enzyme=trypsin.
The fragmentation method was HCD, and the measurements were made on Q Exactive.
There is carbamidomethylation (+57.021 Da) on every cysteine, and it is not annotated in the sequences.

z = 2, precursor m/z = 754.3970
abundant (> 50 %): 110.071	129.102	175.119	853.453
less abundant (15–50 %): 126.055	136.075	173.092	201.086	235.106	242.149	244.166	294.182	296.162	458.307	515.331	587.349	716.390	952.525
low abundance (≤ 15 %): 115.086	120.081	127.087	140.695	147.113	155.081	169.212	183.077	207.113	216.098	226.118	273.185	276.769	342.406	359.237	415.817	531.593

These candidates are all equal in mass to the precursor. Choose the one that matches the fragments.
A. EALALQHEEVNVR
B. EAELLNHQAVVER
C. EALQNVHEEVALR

The answer is C. Matched b and y ion counts: 2 for A, 2 for B and 8 for C.

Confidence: 99%
Annotation:
- 110.071: imm. H
- 173.092: a2
- 175.119: y1
- 183.077: b2-H2O
- 201.086: b2
- 242.149: internal LQ
- 296.162: b3-H2O
- 359.237: y3
- 458.307: y4
- 587.349: y5
- 716.390: y6
- 853.453: y7
- 952.525: y8